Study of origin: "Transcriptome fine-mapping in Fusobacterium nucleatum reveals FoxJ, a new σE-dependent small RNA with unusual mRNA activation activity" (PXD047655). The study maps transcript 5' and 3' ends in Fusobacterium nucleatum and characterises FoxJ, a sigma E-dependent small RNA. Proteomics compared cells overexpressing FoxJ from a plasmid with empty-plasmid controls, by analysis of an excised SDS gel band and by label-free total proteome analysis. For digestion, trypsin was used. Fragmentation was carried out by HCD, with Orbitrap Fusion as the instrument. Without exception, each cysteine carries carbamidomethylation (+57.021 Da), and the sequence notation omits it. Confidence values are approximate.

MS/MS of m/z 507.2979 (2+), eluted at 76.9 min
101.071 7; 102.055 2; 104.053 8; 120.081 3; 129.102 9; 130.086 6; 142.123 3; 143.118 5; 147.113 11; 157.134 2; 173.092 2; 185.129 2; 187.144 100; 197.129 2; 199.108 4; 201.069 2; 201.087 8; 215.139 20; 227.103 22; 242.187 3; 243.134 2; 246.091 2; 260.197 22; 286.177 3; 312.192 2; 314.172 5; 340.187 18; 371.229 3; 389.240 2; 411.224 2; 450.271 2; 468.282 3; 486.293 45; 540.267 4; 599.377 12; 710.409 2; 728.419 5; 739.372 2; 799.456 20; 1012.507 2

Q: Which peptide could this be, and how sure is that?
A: TLAELPELK
Assignment confidence: confident, 99%

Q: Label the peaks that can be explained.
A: 187.144 a2; 486.293 y4; 227.103 int(PE); 260.197 y2; 799.456 y7; 215.139 b2; 340.187 int(ELP); 599.377 y5; 147.113 y1; 129.102 y1-H2O; 201.087 int(AE); 130.086 y1-NH3; 314.172 int(LAE); 728.419 y6; 199.108 int(PE-CO); 286.177 b3; 371.229 y3-H2O; 468.282 y4-H2O; 242.187 y2-H2O; 173.092 int(AE-CO); 389.240 y3; 157.134 int(LA-CO); 197.129 b2-H2O; 185.129 int(LA); 243.134 int(EL); 710.409 y6-H2O; 102.055 immonium E; 411.224 int(AELP)

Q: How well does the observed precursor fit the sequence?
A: We calculate m/z 507.2975, so the error is +0.8 ppm.

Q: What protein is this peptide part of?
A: Multifunctional fusion protein (rph, D5RCS6), residues 405 to 413.

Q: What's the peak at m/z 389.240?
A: What appears at m/z 389.240 is y3, namely the last 3 residues (ELK), charge 1+.